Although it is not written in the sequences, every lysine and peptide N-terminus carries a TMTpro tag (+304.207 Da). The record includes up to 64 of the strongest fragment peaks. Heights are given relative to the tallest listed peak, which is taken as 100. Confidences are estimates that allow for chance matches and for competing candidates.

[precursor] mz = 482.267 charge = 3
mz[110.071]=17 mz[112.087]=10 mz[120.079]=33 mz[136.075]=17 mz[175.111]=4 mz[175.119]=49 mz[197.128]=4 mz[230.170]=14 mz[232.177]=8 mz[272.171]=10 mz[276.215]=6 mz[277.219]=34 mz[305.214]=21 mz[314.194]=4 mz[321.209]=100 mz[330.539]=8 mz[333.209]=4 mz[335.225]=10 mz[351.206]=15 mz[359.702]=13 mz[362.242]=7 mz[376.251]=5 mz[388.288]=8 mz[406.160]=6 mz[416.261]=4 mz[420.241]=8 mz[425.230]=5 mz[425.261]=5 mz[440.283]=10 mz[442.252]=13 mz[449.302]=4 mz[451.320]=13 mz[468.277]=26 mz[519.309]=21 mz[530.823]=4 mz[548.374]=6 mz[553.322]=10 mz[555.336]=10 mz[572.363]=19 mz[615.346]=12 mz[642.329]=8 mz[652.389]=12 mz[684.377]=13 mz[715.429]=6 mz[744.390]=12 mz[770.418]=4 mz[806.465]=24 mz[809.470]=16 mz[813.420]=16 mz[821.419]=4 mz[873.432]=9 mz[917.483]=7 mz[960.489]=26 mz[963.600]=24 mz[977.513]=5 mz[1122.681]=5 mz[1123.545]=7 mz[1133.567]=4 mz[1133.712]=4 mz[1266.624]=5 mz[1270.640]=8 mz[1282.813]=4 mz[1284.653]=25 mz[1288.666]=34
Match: YFEEIQRR - 0.98
Formula: C59[13C]7H102N16[15N]2O18
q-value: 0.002
From protein: Nuclear receptor coactivator 5 (Ncoa5, Q91W39)
Residues: 184-191
Species: Mus musculus
Neutral mass: 1443.779 Da
Fragment annotation: 112.087 is Imm-R-NH3, 120.079 is Imm-F, 136.075 is Imm-Y, 175.119 is y1+, 305.214 is cleaved tag, 314.194 is y2-NH3+, 351.206 is y5++, 406.160 is FEE internal, 440.283 is a1+, 442.252 is y3-NH3+, 468.277 is b1+, 555.336 is y4-NH3+, 572.363 is y4+, 615.346 is b2+, 684.377 is y5-NH3+, 744.390 is b3+, 813.420 is y6-NH3+, 873.432 is b4+, 960.489 is y7-NH3+, 977.513 is y7+

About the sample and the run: Species of origin: Mus musculus. Sample details: strain: C57BL/6J; genotype: wild type; mixed in run: ages 6, 15, 24 and 30 months. Proteins were subjected to digestion with trypsin. Instrument: Orbitrap Fusion Lumos.